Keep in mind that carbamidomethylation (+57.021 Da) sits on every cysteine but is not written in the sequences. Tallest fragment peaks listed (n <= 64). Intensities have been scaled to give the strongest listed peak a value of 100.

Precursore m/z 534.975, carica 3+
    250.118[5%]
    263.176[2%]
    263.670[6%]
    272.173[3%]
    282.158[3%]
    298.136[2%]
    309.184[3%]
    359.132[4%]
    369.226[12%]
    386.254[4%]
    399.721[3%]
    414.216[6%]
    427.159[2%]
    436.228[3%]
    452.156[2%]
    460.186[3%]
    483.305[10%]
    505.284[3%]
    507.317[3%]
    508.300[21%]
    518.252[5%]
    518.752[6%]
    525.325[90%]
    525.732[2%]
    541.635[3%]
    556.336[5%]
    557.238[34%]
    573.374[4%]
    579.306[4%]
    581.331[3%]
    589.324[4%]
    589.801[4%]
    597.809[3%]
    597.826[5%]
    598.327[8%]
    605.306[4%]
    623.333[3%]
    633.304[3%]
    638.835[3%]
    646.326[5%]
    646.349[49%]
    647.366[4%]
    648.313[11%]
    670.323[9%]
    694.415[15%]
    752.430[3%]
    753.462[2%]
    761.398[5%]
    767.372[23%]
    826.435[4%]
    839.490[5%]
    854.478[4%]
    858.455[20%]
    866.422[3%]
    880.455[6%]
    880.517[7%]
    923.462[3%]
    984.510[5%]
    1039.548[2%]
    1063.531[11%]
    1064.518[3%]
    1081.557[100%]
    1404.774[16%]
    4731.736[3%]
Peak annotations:
y2 272.173
int. TGWD 460.186
y4-H2O 507.317
y4-NH3 508.300
y4 525.325
int. PTGWD 557.238
y10²⁺ 597.826
y5-NH3 623.333
y11²⁺ 646.349
y13²⁺ 752.430
y6 826.435
y7-NH3 866.422
y8 984.510
y9-H2O 1063.531
y9-NH3 1064.518
y9 1081.557
y12 1404.774
Top hit: VVIPLPTGWDPRPR
Probability: 0.99
Formula: C75H119N21O18
Theoretical neutral mass: 1601.9042 Da
Explained intensity: 58%
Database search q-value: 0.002
Stretches of unproven order: T7-G8, W9-D10, P11-R12, P13-R14

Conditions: Organism: Adineta vaga. Proteins were proteolysed with trypsin. For these measurements the instrument was timsTOF Pro.